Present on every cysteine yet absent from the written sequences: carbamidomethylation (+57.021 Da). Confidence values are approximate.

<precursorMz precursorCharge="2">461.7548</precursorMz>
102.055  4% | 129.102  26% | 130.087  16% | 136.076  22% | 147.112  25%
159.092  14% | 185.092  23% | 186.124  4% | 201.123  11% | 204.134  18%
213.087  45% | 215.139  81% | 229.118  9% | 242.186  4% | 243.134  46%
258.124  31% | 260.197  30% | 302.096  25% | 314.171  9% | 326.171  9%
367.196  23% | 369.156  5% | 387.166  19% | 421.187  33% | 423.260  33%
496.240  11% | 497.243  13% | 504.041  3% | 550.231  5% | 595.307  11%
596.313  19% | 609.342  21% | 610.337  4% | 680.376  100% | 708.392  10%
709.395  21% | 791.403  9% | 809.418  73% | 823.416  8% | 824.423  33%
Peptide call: IEAWYLK, 0.99
Mods: none
Elemental formula: C46H67N9O11
Intensity explained: 67%
Bond coverage: 6 of 6
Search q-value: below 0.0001
Taxon: Liquorilactobacillus hordei
Measured neutral mass: 921.495 Da
Assignments:
102.055  4% [imm E] | 129.102  26% [y1-H2O] | 130.087  16% [y1-NH3] | 136.076  22% [imm Y] | 147.112  25% [y1]
159.092  14% [imm W] | 185.092  23% [?] | 186.124  4% [?] | 201.123  11% [?] | 204.134  18% [?]
213.087  45% [?] | 215.139  81% [a2] | 229.118  9% [?] | 242.186  4% [y2-H2O] | 243.134  46% [b2]
258.124  31% [internal-AW] | 260.197  30% [y2] | 302.096  25% [?] | 314.171  9% [b3] | 326.171  9% [?]
367.196  23% [?] | 369.156  5% [internal-EAW-H2O] | 387.166  19% [internal-EAW] | 421.187  33% [internal-AWY] | 423.260  33% [y3]
496.240  11% [?] | 497.243  13% [?] | 504.041  3% [?] | 550.231  5% [internal-EAWY] | 595.307  11% [?]
596.313  19% [?] | 609.342  21% [y4] | 610.337  4% [?] | 680.376  100% [y5] | 708.392  10% [?]
709.395  21% [?] | 791.403  9% [y6-H2O] | 809.418  73% [y6] | 823.416  8% [?] | 824.423  33% [?]

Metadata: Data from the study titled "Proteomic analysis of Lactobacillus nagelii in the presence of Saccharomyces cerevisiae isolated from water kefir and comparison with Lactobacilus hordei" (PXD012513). Conditions of this sample: organism: Liquorilactobacillus hordei; strain: TMW 1.1822; material: whole culture cells; treatment: none (single culture); time: 10 hour; medium: water kefir medium. Digest: trypsin. Tandem mass spectra were obtained on Q Exactive HF by means of HCD fragmentation.